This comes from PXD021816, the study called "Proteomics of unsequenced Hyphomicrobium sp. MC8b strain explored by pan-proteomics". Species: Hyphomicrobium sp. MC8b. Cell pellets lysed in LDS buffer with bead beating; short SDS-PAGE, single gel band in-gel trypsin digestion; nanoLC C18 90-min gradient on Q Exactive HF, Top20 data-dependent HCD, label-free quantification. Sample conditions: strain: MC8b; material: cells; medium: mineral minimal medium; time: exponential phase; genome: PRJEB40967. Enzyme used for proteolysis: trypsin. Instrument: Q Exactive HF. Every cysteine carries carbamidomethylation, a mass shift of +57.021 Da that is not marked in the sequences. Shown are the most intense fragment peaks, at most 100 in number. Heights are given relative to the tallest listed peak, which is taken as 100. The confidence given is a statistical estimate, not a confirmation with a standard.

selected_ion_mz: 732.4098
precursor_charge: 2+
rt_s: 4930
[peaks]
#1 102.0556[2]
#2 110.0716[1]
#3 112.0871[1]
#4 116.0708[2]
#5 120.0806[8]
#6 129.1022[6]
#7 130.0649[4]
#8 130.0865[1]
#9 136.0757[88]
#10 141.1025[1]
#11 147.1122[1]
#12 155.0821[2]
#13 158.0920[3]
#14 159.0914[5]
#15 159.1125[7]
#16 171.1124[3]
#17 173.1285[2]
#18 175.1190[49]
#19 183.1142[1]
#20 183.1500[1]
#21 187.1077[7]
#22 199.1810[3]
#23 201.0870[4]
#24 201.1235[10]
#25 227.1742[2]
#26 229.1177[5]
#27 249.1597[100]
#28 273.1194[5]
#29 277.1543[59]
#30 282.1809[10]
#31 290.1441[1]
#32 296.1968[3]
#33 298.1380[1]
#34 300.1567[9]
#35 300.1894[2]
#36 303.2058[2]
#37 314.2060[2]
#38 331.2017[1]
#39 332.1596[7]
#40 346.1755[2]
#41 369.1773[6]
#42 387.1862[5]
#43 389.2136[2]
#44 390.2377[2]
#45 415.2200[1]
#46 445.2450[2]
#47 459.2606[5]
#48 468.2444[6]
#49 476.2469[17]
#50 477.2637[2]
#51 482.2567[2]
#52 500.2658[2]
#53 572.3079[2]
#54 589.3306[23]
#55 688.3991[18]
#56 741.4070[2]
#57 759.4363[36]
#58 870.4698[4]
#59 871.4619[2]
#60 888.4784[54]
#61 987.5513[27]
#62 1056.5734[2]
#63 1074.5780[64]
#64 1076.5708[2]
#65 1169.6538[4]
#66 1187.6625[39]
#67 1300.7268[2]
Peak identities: 175.1190 = y1 +R | 290.1441 = y2 +D | 389.2136 = y3 +V | 476.2469 = y4 +S | 589.3306 = y5 +L | 688.3991 = y6 +V | 759.4363 = y7 +A | 888.4784 = y8 +E | 987.5513 = y9 +V | 1074.5780 = y10 +S | 1187.6625 = y11 +L | 277.1543 = b2 +YL | 390.2377 = b3 +L | 158.0920 = y1-NH3 | 273.1194 = y2-NH3 | 572.3079 = y5-NH3 | 870.4698 = y8-H2O | 1056.5734 = y10-H2O | 1169.6538 = y11-H2O | 459.2606 = b4-H2O | 249.1597 = a2 | 159.1125 = internal SV-CO | 171.1124 = internal AV | 173.1285 = internal LS-CO | 183.1142 = internal LS-H2O | 187.1077 = internal SV | 199.1810 = internal LL-CO | 201.0870 = internal EA | 201.1235 = internal LS | 227.1742 = internal LL | 229.1177 = internal VE | 282.1809 = internal LSV-H2O | 296.1968 = internal LLS-H2O | 300.1567 = internal VEA | 300.1894 = internal LSV | 314.2060 = internal LLS | 387.1862 = internal SVEA | 415.2200 = internal LSVD | 102.0556 = imm E | 112.0871 = imm R-NH3 | 136.0757 = imm Y
Shortlist:
#1 YLLSVEAVLSVDR | high
Monoisotopic mass: 1462.8031 Da
Precursor mass error: +1.3 ppm
Matched intensity: 90%
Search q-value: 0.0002
Neutral mass: 1462.805 Da
Stretches of unproven order: Y1-L2